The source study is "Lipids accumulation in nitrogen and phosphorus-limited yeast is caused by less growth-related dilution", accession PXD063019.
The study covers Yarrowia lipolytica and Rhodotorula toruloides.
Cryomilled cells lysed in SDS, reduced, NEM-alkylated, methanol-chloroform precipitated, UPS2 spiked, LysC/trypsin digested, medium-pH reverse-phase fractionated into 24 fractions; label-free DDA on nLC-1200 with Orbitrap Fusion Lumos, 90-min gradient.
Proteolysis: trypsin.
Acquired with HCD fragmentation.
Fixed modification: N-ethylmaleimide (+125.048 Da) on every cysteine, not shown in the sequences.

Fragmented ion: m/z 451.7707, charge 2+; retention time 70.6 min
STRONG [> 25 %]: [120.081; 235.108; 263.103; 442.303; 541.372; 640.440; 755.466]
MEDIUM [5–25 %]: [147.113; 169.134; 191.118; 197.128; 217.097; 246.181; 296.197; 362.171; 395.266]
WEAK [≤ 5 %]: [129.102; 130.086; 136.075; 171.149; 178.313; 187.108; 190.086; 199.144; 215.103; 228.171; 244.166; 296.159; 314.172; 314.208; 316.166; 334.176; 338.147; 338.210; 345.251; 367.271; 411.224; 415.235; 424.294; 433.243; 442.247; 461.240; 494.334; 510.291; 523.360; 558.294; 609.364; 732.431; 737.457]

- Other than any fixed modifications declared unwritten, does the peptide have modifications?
  No.

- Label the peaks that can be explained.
  y1+ at 147.113 | y2+ at 246.181 | y3+ at 345.251 | y4+ at 442.303 | y5+ at 541.372 | y6+ at 640.440 | y7+ at 755.466 | b2+ at 263.103 | b3+ at 362.171 | b4+ at 461.240 | b5+ at 558.294 | y1-H2O+ at 129.102 | y1-NH3+ at 130.086 | y2-H2O+ at 228.171 | y4-H2O+ at 424.294 | y7-H2O+ at 737.457 | a2+ at 235.108 | a3+ at 334.176 | a4+ at 433.243 | internal VP-CO at 169.134 | internal VV-CO at 171.149 | internal DV-CO at 187.108 | internal VP at 197.128 | internal VV at 199.144 | internal DV at 215.103 | internal VVP at 296.197 | internal DVV at 314.172 | internal VVPV at 395.266 | internal DVVP at 411.224 | immonium F at 120.081

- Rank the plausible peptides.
  FDVVPVVK
How sure: almost certain

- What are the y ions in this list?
  y1, y2, y3, y4, y5, y6 and y7.

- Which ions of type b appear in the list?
  b2, b3, b4 and b5.

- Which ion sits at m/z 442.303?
  At m/z 442.303 the ion is y4+, which denotes the last 4 residues (PVVK), charge 1+.